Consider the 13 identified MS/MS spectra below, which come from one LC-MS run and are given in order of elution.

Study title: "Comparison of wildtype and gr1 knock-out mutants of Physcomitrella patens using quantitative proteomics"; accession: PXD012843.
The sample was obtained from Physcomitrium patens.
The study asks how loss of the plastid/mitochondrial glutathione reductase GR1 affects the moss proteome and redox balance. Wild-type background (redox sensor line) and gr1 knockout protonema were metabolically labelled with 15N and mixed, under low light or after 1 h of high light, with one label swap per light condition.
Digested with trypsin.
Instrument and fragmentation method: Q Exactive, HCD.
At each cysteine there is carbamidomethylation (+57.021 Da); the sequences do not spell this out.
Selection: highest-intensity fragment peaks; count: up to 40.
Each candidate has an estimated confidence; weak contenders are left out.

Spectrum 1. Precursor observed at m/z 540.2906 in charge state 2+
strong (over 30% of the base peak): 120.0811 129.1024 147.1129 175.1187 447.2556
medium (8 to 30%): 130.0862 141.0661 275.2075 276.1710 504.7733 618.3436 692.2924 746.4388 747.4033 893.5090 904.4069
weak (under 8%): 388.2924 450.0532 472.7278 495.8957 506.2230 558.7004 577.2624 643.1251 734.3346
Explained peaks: y1-H2O at 129.1024, y1 at 147.1129, y7 2+ at 447.2556, immonium F at 120.0811, y1-NH3 at 130.0862, y2 at 275.2075, y8 2+ at 504.7733, y5 at 618.3436, int(FK) at 276.1710, b6 at 692.2924, y6 at 746.4388, y7 at 893.5090, y3 at 388.2924, int(DFKD) at 506.2230, b5 at 577.2624
Proposed peptide: ADFKDDIKK [99%]
Molecular formula: C48H78N12O16 | Error: +0.7 ppm | Explained intensity: 77% | Neutral mass: 1078.567 Da | Order taken from the database: none

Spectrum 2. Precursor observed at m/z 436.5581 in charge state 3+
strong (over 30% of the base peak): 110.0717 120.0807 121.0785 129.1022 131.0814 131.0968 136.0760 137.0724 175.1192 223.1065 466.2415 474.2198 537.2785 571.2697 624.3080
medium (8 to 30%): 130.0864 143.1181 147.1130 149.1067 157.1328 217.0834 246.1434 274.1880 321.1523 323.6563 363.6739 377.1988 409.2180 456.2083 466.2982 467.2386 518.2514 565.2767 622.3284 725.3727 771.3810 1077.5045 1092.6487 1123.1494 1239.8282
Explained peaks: y6 at 624.3080, y4 at 466.2415, y1 at 175.1192, immonium Y at 136.0760, b5 at 571.2697, b4 at 474.2198, y5 at 537.2785, y3 at 409.2180, b4-H2O at 456.2083, int(SE) at 217.0834, b7 at 771.3810, b7-H2O 2+ at 377.1988, y2-NH3 at 321.1523
Proposed peptide: KSEEPISAGAYR [99%]
Molecular formula: C56H90N16O20 | Error: +0.6 ppm | Explained intensity: 43% | Neutral mass: 1306.652 Da | Order taken from the database: K1-E4, A10-Y11

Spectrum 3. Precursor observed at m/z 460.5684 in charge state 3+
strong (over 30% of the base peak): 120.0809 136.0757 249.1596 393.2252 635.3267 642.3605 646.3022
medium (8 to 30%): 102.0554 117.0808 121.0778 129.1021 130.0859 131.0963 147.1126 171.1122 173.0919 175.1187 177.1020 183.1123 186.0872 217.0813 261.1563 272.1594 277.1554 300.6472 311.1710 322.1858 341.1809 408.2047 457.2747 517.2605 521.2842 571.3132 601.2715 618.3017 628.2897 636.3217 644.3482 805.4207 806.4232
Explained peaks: y5 at 635.3267, b6 at 646.3022, y3 at 393.2252, immonium F at 120.0809, y2 at 322.1858, y1 at 175.1187, y4 at 521.2842, y5-NH3 at 618.3017, immonium E at 102.0554, b5 at 517.2605, b6-H2O at 628.2897
Proposed peptide: KTSAEEVNQAFR [99%]
Molecular formula: C58H94N18O21 | Error: -0.5 ppm | Explained intensity: 33% | Neutral mass: 1378.683 Da | Order taken from the database: K1-E5

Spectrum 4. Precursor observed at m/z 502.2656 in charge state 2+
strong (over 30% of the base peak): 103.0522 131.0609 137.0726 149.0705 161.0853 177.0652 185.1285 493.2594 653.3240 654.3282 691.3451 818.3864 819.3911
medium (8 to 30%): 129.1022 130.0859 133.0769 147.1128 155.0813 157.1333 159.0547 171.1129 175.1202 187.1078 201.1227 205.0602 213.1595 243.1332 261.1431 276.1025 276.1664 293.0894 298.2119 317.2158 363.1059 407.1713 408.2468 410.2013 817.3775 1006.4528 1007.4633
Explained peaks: precursor-H2O 2+ at 493.2594, y6 at 691.3451, y1-H2O at 129.1022, y1 at 147.1128, y1-NH3 at 130.0859, b4-H2O at 410.2013, y3 at 317.2158
Proposed peptide: QAIDQMGLK [90%]
Molecular formula: C42H74N12O14S | Error: -0.2 ppm | Explained intensity: 14% | Neutral mass: 1002.517 Da | Order taken from the database: Q1-I3, D4-M6, G7-L8

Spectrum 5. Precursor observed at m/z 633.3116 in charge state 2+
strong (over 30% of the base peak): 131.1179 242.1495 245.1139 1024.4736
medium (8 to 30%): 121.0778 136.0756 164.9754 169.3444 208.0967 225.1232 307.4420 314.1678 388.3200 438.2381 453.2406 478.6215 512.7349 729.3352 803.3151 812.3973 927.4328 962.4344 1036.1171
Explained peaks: y9 at 1024.4736, b2 at 242.1495, y9 2+ at 512.7349, immonium Y at 136.0756, y8 at 927.4328, y7 at 812.3973, b2-NH3 at 225.1232, y4 at 438.2381
Proposed peptide: IQPDTWSGAYK [90%]
Molecular formula: C58H84N14O18 | Error: -0.1 ppm | Explained intensity: 49% | Neutral mass: 1264.609 Da | Order taken from the database: I1-Q2, T5-S7, G8-K11

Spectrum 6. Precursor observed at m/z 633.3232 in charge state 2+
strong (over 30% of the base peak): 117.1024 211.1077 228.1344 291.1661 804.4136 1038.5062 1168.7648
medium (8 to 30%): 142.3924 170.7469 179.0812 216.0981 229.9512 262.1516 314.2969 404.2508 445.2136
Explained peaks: y10 at 1038.5062, b2 at 228.1344, b2-NH3 at 211.1077, y8 at 804.4136, y3 at 291.1661, int(QS) at 216.0981, y4 at 404.2508
Proposed peptide: VQSFADDVISGK [90%]
Molecular formula: C55H88N14O20 | Error: +1.5 ppm | Explained intensity: 59% | Neutral mass: 1264.632 Da | Order taken from the database: V1-Q2, S3-F4, A5-V8, S10-K12

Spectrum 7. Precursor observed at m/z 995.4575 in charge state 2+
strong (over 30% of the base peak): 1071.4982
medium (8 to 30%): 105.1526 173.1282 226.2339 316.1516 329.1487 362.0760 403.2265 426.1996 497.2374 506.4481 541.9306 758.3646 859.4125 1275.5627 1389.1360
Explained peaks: y10 at 1071.4982, y7 at 758.3646, y12 at 1275.5627, b6-H2O at 497.2374, y8 at 859.4125, y4 at 403.2265, b5-H2O at 426.1996, a2 at 173.1282, b3 at 316.1516
Proposed peptide: SIDAGAAEGFPDTPEEAANK [90%]
Molecular formula: C84H128N22O34 | Error: +2.1 ppm | Explained intensity: 73% | Neutral mass: 1988.900 Da | Order taken from the database: S1-D3, A4-E8, G9-F10, P11-D12, P14-E16, A17-K20

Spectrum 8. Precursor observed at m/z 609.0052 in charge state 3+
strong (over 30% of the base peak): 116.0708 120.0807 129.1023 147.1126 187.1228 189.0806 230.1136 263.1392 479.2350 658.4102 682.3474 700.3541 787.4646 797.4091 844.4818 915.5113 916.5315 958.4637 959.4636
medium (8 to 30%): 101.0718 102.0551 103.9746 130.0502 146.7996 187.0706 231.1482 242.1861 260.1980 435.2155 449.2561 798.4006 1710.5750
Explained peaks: y9 at 915.5113, y1-H2O at 129.1023, y8 at 844.4818, b7 at 797.4091, b6 at 700.3541, y6 at 658.4102, b6-H2O at 682.3474, y1 at 147.1126, y7 at 787.4646, b2 at 242.1861, y2 at 260.1980, y9-H2O 2+ at 449.2561, immonium E at 102.0551
Proposed peptide: LKEVDDPIAGEGEVLIK [99%]
Molecular formula: C81H137N19O28 | Error: +3.1 ppm | Explained intensity: 47% | Neutral mass: 1823.994 Da | Order taken from the database: L1-K2, E3-D6, G12-L15

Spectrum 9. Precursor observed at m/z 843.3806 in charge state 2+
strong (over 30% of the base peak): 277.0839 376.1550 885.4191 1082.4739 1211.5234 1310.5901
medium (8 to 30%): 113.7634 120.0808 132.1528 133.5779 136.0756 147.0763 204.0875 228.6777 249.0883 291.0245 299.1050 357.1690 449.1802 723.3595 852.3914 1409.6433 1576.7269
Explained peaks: b3 at 376.1550, y11 at 1310.5901, y10 at 1211.5234, b2 at 277.0839, y9 at 1082.4739, y12 at 1409.6433, y7 at 852.3914, y6 at 723.3595, a2 at 249.0883, immonium F at 120.0808
Proposed peptide: M(ox)EVVETEEGFGWTR [90%]
Molecular formula: C73H108N18O26S | Error: +3.8 ppm | Explained intensity: 59% | Neutral mass: 1684.747 Da | Order taken from the database: M1-E2, T6-E7, G9-R14

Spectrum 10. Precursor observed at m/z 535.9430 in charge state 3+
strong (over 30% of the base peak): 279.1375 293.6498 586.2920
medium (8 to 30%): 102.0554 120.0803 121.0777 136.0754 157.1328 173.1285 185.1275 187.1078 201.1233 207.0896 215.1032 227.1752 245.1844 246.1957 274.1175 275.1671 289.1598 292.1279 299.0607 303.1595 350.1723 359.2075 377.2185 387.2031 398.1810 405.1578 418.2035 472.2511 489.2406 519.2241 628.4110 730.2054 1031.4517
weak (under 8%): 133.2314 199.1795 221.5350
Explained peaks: y5 at 586.2920, y5 2+ at 293.6498, a2 at 157.1328, b2 at 185.1275, y2 at 289.1598, immonium Y at 136.0754, y4 at 489.2406, immonium E at 102.0554, y3 at 418.2035
Proposed peptide: AILSEYTEIPAENR [90%]
Molecular formula: C70H112N18O25 | Error: +1.6 ppm | Explained intensity: 38% | Neutral mass: 1604.807 Da | Order taken from the database: A1-I2, L3-I9, N13-R14

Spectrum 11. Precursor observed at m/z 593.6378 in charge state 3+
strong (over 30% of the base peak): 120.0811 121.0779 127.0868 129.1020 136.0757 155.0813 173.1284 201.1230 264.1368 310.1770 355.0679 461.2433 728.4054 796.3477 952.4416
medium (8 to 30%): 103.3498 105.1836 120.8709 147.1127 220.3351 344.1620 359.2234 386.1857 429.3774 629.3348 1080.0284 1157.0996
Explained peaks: b2 at 155.0813, immonium Y at 136.0757, y6 at 796.3477, y1-H2O at 129.1020, b7 at 728.4054, int(PTYV) at 461.2433, y8 at 952.4416, y2 at 310.1770, a2 at 127.0868, y1 at 147.1127, b6 at 629.3348
Proposed peptide: GPIPTYVVGVNEQDYK [90%]
Molecular formula: C81H123N19O26 | Error: +1.6 ppm | Explained intensity: 48% | Neutral mass: 1777.892 Da | Order taken from the database: G1-P2, I3-Y6, G9-V10, N11-D14

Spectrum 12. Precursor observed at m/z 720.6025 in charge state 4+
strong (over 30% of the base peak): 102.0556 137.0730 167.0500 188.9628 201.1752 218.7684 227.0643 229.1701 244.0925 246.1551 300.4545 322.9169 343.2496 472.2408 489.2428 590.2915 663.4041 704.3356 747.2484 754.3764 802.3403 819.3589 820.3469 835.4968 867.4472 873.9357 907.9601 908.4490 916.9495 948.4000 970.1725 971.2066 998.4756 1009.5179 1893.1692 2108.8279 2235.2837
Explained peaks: y4 at 489.2428, y2 at 246.1551, int(NE) at 244.0925, b4 at 472.2408, y7 at 819.3589, y17-NH3 2+ at 998.4756, b8 at 754.3764, immonium E at 102.0556, y8 at 948.4000, y6 at 704.3356, y7-NH3 at 802.3403, y5 at 590.2915, b9 at 867.4472, b17-H2O 2+ at 907.9601, b17 2+ at 916.9495, b17-NH3 2+ at 908.4490
Proposed peptide: DKDLPAGGLLVWHIDDSVEDNTNEAR [90%]
Molecular formula: C123H191N35O45 | Error: +2.6 ppm | Explained intensity: 51% | Neutral mass: 2878.381 Da | Order taken from the database: D1-L4, P5-G8, L10-S17, N23-E24, A25-R26

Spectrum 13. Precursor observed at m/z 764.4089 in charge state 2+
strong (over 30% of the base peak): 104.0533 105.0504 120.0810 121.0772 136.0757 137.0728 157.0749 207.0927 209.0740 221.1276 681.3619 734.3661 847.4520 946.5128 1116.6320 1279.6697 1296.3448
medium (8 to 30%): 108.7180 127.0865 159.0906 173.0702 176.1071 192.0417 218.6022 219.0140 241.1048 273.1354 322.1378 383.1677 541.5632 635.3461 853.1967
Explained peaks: y8 at 946.5128, immonium Y at 136.0757, immonium F at 120.0810, y7 at 847.4520, y6 at 734.3661, y10 at 1116.6320, a2 at 221.1276, y11 at 1279.6697, b6 at 681.3619, int(TYG) at 322.1378
Proposed peptide: FTYGLVLEEVTTR [90%]
Molecular formula: C70H110N16O22 | Error: +3.4 ppm | Explained intensity: 46% | Neutral mass: 1526.803 Da | Order taken from the database: F1-T2, G4-L5, E8-R13